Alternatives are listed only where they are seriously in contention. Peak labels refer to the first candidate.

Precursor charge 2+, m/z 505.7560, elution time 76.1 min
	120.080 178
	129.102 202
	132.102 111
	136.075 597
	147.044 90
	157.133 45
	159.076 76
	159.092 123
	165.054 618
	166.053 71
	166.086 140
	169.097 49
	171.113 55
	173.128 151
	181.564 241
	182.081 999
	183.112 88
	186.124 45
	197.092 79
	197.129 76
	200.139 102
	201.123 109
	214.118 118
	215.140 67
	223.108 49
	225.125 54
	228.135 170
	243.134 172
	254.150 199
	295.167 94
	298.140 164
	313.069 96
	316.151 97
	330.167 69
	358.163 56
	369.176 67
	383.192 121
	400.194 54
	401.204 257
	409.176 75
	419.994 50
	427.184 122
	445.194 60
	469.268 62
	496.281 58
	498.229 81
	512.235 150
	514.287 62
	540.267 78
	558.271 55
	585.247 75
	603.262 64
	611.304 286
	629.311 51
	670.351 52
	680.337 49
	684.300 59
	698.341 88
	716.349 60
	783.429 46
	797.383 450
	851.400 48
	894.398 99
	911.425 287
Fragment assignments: 136.08 -> imm. Y, 159.08 -> b2, 182.08 -> y1, 254.15 -> b3-H2O, 295.17 -> y2, 298.14 -> IDS-H2O internal, 316.15 -> IDS internal, 330.17 -> SIE internal, 358.16 -> EID internal, 383.19 -> b4-H2O, 401.20 -> b4, 445.19 -> EIDS internal, 496.28 -> b5-H2O, 514.29 -> b5, 611.30 -> b6-H2O, 629.31 -> b6, 698.34 -> b7-H2O, 716.35 -> b7
Putative peptide: ASIEIDSLY
Certainty: almost certain, 99%
Modified residues: none
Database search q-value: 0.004
Residues the ladder does not order: A1-S2, I3-E4

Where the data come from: Sample from Homo sapiens. The study determines cryo-EM structures of assembled TDP-43 filaments from prefrontal cortex of individuals with type A FTLD-TDP. Mass spectrometry of the sarkosyl-insoluble, pronase-treated filament fraction was used to identify post-translational modifications of assembled TDP-43. The two runs are STAGE-tip fractions of chymotryptic digests; there is no control group. The digest was prepared with chymotrypsin. How were the spectra acquired? On Orbitrap Eclipse, using HCD.